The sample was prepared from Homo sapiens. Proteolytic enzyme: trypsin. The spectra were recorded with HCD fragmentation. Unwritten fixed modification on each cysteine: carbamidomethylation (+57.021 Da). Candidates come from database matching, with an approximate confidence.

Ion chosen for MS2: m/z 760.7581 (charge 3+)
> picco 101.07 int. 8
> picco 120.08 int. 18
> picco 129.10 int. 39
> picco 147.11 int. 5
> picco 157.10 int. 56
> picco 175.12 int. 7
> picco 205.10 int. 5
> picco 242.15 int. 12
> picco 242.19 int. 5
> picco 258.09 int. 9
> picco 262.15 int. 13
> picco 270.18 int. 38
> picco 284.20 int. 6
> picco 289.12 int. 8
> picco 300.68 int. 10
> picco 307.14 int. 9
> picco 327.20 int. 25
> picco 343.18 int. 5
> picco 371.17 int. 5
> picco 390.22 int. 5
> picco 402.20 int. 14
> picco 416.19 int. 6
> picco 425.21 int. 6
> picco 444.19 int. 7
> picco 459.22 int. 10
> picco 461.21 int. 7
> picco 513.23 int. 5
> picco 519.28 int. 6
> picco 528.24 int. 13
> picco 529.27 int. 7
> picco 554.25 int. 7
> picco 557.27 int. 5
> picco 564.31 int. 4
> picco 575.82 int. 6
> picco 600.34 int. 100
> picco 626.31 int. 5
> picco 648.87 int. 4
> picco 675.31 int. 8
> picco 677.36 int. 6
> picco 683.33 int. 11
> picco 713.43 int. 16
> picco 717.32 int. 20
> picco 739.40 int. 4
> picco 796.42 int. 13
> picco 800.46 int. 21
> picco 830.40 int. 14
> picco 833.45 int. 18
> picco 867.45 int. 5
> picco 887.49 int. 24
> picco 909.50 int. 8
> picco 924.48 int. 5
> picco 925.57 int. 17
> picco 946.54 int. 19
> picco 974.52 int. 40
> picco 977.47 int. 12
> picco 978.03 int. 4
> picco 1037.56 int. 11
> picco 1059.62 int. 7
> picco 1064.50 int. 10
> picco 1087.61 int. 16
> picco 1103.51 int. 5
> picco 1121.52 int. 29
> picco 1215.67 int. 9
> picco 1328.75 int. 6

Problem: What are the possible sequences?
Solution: (+43.01)-LLGPSAAADILQLSSSLPLQSR
How sure: confident, 99%

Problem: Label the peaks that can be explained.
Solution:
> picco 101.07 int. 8 Q immonium
> picco 120.08 int. 18 n/a
> picco 129.10 int. 39 a1
> picco 147.11 int. 5 n/a
> picco 157.10 int. 56 b1
> picco 175.12 int. 7 y1
> picco 205.10 int. 5 n/a
> picco 242.15 int. 12 int(LQ)
> picco 242.19 int. 5 a2
> picco 258.09 int. 9 n/a
> picco 262.15 int. 13 y2
> picco 270.18 int. 38 b2
> picco 284.20 int. 6 n/a
> picco 289.12 int. 8 n/a
> picco 300.68 int. 10 y5 2+
> picco 307.14 int. 9 n/a
> picco 327.20 int. 25 b3
> picco 343.18 int. 5 n/a
> picco 371.17 int. 5 n/a
> picco 390.22 int. 5 n/a
> picco 402.20 int. 14 n/a
> picco 416.19 int. 6 n/a
> picco 425.21 int. 6 n/a
> picco 444.19 int. 7 n/a
> picco 459.22 int. 10 n/a
> picco 461.21 int. 7 n/a
> picco 513.23 int. 5 int(PSAAAD)
> picco 519.28 int. 6 n/a
> picco 528.24 int. 13 n/a
> picco 529.27 int. 7 n/a
> picco 554.25 int. 7 n/a
> picco 557.27 int. 5 n/a
> picco 564.31 int. 4 b6-H2O
> picco 575.82 int. 6 n/a
> picco 600.34 int. 100 y5
> picco 626.31 int. 5 n/a
> picco 648.87 int. 4 n/a
> picco 675.31 int. 8 n/a
> picco 677.36 int. 6 n/a
> picco 683.33 int. 11 n/a
> picco 713.43 int. 16 y6
> picco 717.32 int. 20 n/a
> picco 739.40 int. 4 n/a
> picco 796.42 int. 13 n/a
> picco 800.46 int. 21 y7
> picco 830.40 int. 14 n/a
> picco 833.45 int. 18 n/a
> picco 867.45 int. 5 n/a
> picco 887.49 int. 24 y8
> picco 909.50 int. 8 n/a
> picco 924.48 int. 5 n/a
> picco 925.57 int. 17 n/a
> picco 946.54 int. 19 n/a
> picco 974.52 int. 40 y9
> picco 977.47 int. 12 n/a
> picco 978.03 int. 4 n/a
> picco 1037.56 int. 11 n/a
> picco 1059.62 int. 7 n/a
> picco 1064.50 int. 10 n/a
> picco 1087.61 int. 16 y10
> picco 1103.51 int. 5 n/a
> picco 1121.52 int. 29 n/a
> picco 1215.67 int. 9 y11
> picco 1328.75 int. 6 y12

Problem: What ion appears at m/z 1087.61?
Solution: m/z 1087.61 is labelled y10, which refers to the last 10 residues (LSSSLPLQSR), charge 1+.

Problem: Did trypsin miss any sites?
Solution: None present.

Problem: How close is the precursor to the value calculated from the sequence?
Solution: +1.7 ppm, based on a calculated m/z of 760.7568.